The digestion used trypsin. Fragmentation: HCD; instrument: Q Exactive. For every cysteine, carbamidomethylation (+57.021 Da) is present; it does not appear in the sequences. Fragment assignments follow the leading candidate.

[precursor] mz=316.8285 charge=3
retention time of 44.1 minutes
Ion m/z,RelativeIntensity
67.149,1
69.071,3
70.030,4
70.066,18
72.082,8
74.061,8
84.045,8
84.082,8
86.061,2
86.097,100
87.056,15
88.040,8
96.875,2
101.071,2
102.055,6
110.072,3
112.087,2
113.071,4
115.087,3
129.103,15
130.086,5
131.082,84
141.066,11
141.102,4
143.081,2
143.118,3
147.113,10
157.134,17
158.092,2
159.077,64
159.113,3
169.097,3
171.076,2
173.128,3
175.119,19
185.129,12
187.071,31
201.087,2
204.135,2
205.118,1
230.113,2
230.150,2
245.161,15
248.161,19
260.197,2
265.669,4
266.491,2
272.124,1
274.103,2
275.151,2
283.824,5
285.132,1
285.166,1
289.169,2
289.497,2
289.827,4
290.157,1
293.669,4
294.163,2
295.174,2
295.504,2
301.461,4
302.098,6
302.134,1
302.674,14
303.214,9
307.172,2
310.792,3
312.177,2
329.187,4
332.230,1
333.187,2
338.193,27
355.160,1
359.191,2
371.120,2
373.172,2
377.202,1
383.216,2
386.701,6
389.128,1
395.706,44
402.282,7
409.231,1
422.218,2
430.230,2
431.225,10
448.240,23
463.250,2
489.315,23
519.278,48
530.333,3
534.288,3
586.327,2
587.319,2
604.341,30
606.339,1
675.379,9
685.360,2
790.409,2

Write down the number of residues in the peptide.
Residue count: 9.

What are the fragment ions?
m/z 175.12: y1+
m/z 303.21: y2+
m/z 402.28: y3+
m/z 489.32: y4+
m/z 245.16: y4++
m/z 604.34: y5+
m/z 302.67: y5++
m/z 675.38: y6+
m/z 338.19: y6++
m/z 790.41: y7+
m/z 395.71: y7++
m/z 431.23: y8++
m/z 159.08: b2+
m/z 274.10: b3+
m/z 158.09: y1-NH3+
m/z 586.33: y5-H2O+
m/z 587.32: y5-NH3+
m/z 293.67: y5-H2O++
m/z 294.16: y5-NH3++
m/z 329.19: y6-H2O++
m/z 386.70: y7-H2O++
m/z 422.22: y8-H2O++
m/z 141.07: b2-H2O+
m/z 131.08: a2+
m/z 187.07: internal-AD
m/z 302.10: internal-DAD
m/z 302.13: internal-DSV
m/z 373.17: internal-ADSV
m/z 389.13: internal-DADS
m/z 430.23: internal-DSVK
m/z 72.08: imm V
m/z 84.08: imm K-NH3
m/z 88.04: imm D
m/z 112.09: imm R-NH3

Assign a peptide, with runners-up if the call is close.
SADADSVKR (very likely, 90%)

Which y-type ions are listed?
y1, y2, y3, y4, y5, y6, y7 and y8.